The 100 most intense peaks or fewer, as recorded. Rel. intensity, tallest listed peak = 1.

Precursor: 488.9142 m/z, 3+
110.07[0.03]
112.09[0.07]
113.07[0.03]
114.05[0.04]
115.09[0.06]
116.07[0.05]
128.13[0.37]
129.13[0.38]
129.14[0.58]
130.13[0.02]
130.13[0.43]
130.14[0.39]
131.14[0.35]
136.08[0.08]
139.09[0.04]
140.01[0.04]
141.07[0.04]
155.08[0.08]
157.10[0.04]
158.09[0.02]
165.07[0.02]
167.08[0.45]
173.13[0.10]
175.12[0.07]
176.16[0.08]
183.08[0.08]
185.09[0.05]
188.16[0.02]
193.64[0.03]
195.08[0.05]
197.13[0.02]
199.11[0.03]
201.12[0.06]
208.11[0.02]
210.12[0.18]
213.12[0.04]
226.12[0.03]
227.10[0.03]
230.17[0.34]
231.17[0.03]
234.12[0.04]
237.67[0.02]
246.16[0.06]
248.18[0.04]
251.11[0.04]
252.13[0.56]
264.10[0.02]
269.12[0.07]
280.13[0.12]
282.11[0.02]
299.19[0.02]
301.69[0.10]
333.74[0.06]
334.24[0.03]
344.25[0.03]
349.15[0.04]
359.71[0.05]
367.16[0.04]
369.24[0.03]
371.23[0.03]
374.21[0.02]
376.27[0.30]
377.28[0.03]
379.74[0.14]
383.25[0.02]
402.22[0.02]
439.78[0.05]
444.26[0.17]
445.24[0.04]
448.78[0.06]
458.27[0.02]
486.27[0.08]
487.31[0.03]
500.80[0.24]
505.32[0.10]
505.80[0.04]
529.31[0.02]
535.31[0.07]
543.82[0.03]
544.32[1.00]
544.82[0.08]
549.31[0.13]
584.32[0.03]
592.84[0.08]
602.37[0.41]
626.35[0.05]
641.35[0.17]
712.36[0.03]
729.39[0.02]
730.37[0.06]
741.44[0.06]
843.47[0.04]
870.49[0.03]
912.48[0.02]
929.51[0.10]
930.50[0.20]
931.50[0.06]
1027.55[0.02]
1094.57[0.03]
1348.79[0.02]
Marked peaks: 376.27 y1 +K(tmt); 505.32 y2 +E; 602.37 y3 +P; 301.69 y3++; 379.74 y4++ +R; 444.26 y5++ +E; 500.80 y6++ +L; 544.32 y7++ +S; 592.84 y8++ +P; 114.05 b1 +(ac)-A; 487.31 y2-H2O; 741.44 y4-NH3; 371.23 y4-NH3++; 870.49 y5-NH3; 535.31 y7-H2O++; 183.08 b2-H3PO4; 280.13 b3-H3PO4; 367.16 b4-H3PO4; 486.27 int SLER; 112.09 imm. R-NH3; 230.17 intact tag; 128.13 tag reporter; 129.13 tag reporter; 129.14 tag reporter; 130.13 tag reporter; 130.13 tag reporter; 130.14 tag reporter; 131.14 tag reporter; 231.17 intact tag isotope; 377.28 y1 isotope; 544.82 y7++ isotope
Top hit: (ac)-AS(ph)PSLERPEK(tmt)
Chance of being right: 0.99
Modified residues: acetylation on the N-terminus, phosphorylation on S2 and a TMT 6/10/11-plex tag on K10; Error: -1.1 ppm; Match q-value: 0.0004; Source protein: KRR1 small subunit processome component homolog (KRR1, Q13601); Protein's organism: Homo sapiens; Precursor neutral mass: 1463.721 Da

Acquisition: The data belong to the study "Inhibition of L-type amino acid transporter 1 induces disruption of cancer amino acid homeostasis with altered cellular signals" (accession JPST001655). Source organism: Homo sapiens. Sample details: material: biliary tract cancer cells; strain: KKU-055; time: 30 min; extract: Fe(III)-IMAC phosphopeptide enrichment. For digestion, trypsin was used. What were the spectra measured on? Q Exactive.